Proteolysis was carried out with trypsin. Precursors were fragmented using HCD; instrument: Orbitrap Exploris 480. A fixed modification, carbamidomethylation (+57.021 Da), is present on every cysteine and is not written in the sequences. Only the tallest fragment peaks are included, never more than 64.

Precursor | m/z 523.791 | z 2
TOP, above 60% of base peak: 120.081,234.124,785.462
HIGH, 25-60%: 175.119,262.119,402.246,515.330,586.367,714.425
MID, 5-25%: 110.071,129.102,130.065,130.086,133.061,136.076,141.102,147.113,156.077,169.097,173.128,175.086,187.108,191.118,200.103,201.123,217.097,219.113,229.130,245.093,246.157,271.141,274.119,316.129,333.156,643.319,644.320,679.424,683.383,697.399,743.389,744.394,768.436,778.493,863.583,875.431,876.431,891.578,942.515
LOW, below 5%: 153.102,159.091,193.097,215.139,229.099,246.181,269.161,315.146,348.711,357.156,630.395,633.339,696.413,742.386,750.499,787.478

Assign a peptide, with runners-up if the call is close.
NFAQAIGVAR
Match confidence: confident, 99%
Close rivals: none in contention

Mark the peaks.
  120.081 imm F
  175.119 y1
  191.118 int(FA-CO)
  200.103 int(AQ)
  219.113 int(FA)
  229.130 y2-NH3
  234.124 a2
  245.093 b2-NH3
  246.157 y2
  262.119 b2
  271.141 int(AQA)
  315.146 b3-H2O
  316.129 b3-NH3
  333.156 b3
  402.246 y4
  515.330 y5
  586.367 y6
  697.399 y7-NH3
  714.425 y7
  768.436 y8-NH3
  785.462 y8

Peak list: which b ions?
b2 and b3.

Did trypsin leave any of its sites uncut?
The peptide contains none.